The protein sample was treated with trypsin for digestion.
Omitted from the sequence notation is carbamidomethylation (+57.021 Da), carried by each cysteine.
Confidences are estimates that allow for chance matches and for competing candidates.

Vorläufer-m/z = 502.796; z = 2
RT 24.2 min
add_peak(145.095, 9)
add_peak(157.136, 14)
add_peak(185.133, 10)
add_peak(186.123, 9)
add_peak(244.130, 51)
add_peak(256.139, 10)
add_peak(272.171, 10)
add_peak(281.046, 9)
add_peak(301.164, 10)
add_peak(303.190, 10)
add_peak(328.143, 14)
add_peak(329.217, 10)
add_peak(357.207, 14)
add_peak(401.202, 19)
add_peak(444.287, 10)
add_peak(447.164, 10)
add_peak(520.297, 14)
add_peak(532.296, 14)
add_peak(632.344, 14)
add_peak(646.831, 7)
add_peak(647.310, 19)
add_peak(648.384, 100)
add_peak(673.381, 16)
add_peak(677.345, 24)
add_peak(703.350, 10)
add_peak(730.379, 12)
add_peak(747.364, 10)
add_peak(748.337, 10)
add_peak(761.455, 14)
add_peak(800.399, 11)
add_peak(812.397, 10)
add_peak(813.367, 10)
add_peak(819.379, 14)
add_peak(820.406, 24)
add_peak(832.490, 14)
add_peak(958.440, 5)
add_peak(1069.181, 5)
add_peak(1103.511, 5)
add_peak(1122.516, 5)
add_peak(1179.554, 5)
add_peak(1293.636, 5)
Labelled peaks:
648.384 y6
244.130 b3 +GVS
357.207 b4 +L
761.455 b8
329.217 a4
Suggested sequence: GVSLGPHIPK (prob. 65%); else TAALPTFRK (prob. 10%); else anything else (prob. 25%)
Observed mass: 1003.577 Da